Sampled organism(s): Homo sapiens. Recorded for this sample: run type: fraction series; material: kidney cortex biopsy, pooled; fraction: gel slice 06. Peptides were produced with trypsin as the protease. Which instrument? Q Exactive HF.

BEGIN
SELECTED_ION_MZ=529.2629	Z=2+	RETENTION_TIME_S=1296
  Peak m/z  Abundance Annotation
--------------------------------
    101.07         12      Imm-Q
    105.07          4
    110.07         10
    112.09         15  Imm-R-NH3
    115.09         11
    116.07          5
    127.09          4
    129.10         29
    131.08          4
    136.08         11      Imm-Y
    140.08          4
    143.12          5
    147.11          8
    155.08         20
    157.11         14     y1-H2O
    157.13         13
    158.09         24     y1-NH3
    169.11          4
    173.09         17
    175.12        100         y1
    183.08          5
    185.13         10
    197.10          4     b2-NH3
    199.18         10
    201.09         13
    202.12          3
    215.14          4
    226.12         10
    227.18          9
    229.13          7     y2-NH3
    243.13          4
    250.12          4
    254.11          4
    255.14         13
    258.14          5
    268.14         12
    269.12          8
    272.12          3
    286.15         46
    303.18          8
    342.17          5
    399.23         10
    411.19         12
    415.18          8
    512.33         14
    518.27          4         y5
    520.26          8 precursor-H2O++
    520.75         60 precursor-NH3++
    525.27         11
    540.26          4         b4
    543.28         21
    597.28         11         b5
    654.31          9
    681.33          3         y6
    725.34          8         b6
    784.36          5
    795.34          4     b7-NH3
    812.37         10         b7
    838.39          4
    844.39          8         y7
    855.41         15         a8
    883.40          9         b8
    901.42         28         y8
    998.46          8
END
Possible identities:
#1 RGYYGQSAR - confident, 99%
Mods: none; Precursor mass error: +1.1 ppm; Cleavages seen: 8 of 8; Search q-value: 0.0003; Source protein: Tight junction protein 2 (TJP2, Q9UDY2); Neutral mass: 1056.511 Da